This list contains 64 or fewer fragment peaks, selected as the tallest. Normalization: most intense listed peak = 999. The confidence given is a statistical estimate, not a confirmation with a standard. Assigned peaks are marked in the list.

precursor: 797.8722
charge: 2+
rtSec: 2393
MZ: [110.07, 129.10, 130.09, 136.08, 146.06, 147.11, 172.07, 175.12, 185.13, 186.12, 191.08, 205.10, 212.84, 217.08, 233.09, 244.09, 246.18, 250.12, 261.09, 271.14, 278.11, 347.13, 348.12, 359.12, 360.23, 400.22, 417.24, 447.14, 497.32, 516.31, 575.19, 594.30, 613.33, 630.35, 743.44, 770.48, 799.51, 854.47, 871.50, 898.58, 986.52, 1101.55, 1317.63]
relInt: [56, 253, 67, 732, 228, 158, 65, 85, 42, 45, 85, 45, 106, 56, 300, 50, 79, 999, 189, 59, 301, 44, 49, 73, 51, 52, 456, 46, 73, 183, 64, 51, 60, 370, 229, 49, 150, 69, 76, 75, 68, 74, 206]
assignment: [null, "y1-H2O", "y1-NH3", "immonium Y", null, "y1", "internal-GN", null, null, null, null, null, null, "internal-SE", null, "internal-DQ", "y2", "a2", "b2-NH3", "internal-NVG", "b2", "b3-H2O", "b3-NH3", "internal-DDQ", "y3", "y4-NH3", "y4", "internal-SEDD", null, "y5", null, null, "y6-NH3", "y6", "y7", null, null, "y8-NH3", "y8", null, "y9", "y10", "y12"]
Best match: NYSEDDQINVGNVK
Confidence in the match: 0.99
Bond coverage: 11 of 13
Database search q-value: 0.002
From protein: Methanol dehydrogenase (Cytochrome) large subunit apoprotein (SAMN04488557_2193, A0A1I7NHC5)
Precursor neutral mass: 1593.730 Da
Cleavage: one end was not made by the enzyme

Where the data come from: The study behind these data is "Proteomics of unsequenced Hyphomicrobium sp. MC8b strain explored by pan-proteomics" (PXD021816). This one is from Hyphomicrobium sp. MC8b. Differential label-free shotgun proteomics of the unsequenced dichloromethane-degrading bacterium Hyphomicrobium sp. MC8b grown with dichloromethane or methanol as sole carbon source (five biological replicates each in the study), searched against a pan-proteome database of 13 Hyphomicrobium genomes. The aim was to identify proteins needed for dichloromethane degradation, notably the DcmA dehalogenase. Enzyme: trypsin. The instrument in this experiment was Q Exactive HF.